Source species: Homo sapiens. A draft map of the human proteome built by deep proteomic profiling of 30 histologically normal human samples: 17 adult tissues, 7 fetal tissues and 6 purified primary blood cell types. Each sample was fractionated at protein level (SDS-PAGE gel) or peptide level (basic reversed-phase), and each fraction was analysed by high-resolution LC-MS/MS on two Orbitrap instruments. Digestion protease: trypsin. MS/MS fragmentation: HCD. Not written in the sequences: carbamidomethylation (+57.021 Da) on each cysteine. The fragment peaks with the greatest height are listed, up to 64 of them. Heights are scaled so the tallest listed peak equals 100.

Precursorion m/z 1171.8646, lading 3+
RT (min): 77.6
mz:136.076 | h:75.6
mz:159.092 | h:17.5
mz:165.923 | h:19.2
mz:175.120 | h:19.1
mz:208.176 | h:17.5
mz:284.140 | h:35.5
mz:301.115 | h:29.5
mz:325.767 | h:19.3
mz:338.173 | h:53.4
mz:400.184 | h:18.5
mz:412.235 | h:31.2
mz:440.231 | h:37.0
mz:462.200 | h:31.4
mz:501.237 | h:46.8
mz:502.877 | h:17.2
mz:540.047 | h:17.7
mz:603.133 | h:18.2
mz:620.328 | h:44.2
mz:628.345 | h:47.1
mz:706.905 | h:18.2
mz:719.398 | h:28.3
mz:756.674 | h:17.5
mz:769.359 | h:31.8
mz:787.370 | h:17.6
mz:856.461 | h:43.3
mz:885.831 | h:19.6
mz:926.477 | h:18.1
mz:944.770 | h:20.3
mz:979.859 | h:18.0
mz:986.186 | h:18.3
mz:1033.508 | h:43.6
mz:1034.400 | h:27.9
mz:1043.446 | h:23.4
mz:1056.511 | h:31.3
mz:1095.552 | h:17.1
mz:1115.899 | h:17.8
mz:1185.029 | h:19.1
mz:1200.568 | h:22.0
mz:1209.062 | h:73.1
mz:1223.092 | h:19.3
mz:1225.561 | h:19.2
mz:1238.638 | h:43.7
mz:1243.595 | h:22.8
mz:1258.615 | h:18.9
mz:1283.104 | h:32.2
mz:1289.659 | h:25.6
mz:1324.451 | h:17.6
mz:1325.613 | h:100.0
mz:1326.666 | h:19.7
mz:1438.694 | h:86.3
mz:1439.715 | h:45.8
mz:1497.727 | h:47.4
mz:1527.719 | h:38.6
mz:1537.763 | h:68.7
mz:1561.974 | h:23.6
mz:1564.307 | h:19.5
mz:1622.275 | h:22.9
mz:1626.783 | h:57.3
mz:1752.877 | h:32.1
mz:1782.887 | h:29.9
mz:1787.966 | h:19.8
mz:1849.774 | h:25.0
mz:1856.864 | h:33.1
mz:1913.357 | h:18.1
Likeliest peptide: GSYN(+0.98)GQVGWFPSNYVTEEGDSPLGDHVGSLSEK [0.75]; alternatively GSYNGQ(+0.98)VGWFPSNYVTEEGDSPLGDHVGSLSEK [0.10]
Protein: SH2/SH3 adapter protein NCK1 (NCK1, P16333)
Position in protein: 146-178
Species: Homo sapiens
Neutral mass: 3512.572 Da
Annotation (top candidate): {"620.328": "y(6)", "719.398": "y(7)", "856.461": "y(8)", "1238.638": "y(12)", "1497.727": "y(15)", "1626.783": "y(16)", "1856.864": "y(18)", "1209.062": "y(23)^2", "1200.568": "y(23)-NH3^2", "301.115": "N(+0.98)GQ internal", "400.184": "N(+0.98)GQV internal", "462.200": "PSNY internal", "136.076": "Y immonium", "159.092": "W immonium"}